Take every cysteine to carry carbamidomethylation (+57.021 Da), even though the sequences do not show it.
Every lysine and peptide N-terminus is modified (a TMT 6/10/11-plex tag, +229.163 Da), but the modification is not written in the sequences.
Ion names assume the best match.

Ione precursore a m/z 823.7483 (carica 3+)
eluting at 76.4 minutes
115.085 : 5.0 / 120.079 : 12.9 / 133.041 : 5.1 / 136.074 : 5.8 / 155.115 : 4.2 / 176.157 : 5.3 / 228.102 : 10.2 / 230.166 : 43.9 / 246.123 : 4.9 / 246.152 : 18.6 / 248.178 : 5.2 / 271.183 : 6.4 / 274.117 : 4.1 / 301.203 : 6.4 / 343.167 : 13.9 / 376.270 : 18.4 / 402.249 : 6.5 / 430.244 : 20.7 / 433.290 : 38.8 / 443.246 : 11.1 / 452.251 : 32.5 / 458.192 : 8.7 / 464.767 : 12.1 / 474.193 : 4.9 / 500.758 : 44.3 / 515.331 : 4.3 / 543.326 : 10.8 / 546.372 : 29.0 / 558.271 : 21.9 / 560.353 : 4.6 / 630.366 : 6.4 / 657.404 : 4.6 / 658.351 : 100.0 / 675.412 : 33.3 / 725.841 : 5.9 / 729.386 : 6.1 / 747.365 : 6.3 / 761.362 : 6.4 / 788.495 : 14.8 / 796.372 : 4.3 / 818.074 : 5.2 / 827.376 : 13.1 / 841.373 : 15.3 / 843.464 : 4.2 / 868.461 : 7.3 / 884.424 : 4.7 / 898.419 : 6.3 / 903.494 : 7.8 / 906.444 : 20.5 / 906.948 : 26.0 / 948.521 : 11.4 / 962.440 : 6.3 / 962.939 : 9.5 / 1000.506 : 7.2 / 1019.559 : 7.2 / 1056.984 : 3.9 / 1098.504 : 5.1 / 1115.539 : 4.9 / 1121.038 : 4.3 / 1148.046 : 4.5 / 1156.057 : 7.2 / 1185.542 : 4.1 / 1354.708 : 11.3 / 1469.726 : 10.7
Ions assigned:
m/z 376.270: y(1) +K
m/z 433.290: y(2) +G
m/z 546.372: y(3) +L
m/z 675.412: y(4) +E
m/z 788.495: y(5) +I
m/z 948.521: y(6) +C
m/z 1019.559: y(7) +A
m/z 1354.708: y(10) +SFT
m/z 1469.726: y(11) +D
m/z 906.444: y(14)²⁺ +ARN[Deamidated]
m/z 301.203: b(1) +A
m/z 430.244: b(2) +E
m/z 543.326: b(3) +I
m/z 658.351: b(4) +D
m/z 729.386: b(5) +A
m/z 443.246: b(6)²⁺ +R
m/z 1000.506: b(7) +N[Deamidated]
m/z 500.758: b(7)²⁺
m/z 1115.539: b(8) +D
m/z 558.271: b(8)²⁺
m/z 725.841: b(11)²⁺ +SFT
m/z 761.362: b(12)²⁺ +A
m/z 841.373: b(13)²⁺ +C
m/z 962.440: b(15)²⁺ +IE
m/z 657.404: y(4)-H2O
m/z 868.461: b(6)-NH3
m/z 1098.504: b(8)-NH3
m/z 1185.542: b(9)-NH3
m/z 402.249: a(2)
m/z 515.331: a(3)
m/z 818.074: parent-NH3³⁺
m/z 246.123: int. CI-CO
m/z 274.117: int. CI
m/z 343.167: int. DAR
m/z 458.192: int. DARN[Deamidated]
m/z 474.193: int. ACIE
m/z 120.079: imm. F
m/z 133.041: imm. C(cam)
m/z 230.166: intact tag
m/z 906.948: y(14)²⁺ M+1
m/z 962.939: b(15)²⁺ M+1
Best candidate: AEIDARN[Deamidated]DSFTACIELGK
Est. probability: 99%
Next best: -
PTMs: deamidation on N7
Formula: C100[13C]8H175N25[15N]2O36S
Share of listed intensity explained: 78%
Protein match: Spectrin beta chain, non-erythrocytic 1 (Sptbn1, Q62261)
Neutral mass: 2468.223 Da

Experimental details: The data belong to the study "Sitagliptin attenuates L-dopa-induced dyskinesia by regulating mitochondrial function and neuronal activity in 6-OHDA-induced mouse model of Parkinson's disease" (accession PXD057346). Species sampled: Mus musculus. Conditions of this sample: run type: fraction series; material: striatum; mixed conditions: vehicle + L-dopa and sitagliptin + L-dopa; fraction: fraction 11. Enzyme: trypsin. The instrument was Orbitrap Exploris 240, and the fragmentation method was HCD.